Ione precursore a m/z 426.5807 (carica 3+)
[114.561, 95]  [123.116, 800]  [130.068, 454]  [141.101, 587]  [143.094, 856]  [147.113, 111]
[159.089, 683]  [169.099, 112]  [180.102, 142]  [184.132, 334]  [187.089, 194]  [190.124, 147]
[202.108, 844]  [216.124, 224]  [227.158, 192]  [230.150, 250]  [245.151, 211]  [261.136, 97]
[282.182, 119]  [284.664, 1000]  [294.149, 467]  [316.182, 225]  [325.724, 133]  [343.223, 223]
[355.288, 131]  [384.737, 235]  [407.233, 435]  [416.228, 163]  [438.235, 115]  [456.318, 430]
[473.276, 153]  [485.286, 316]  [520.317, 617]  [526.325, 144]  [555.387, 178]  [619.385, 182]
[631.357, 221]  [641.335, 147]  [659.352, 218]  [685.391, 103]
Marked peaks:
mz,ion
159.089,Imm-W
520.317,y4
141.101,b2-H2O^2+
294.149,y2
407.233,y3
456.318,y4-CH4SO
230.150,y2-CH4SO
631.357,a5
659.352,b5
619.385,y5
555.387,y5-CH4SO
473.276,b4
641.335,b5-H2O
282.182,b2-NH3
438.235,y7-NH3^2+
147.113,y1
Plausible peptides:
1. (+57.02)-KLSSWVLLM(+15.99)K | 50%
2. K(+57.02)LSSWVLLM(+15.99)K | 25%
3. another sequence or form | 25%
Neutral mass: 1276.720 Da

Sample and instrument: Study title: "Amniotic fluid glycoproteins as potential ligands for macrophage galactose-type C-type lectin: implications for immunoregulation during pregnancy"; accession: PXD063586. The sample material stems from Homo sapiens. Experimental condition: material: amniotic fluid. Protein digestion was performed with trypsin. The spectra were recorded on Orbitrap Exploris 480.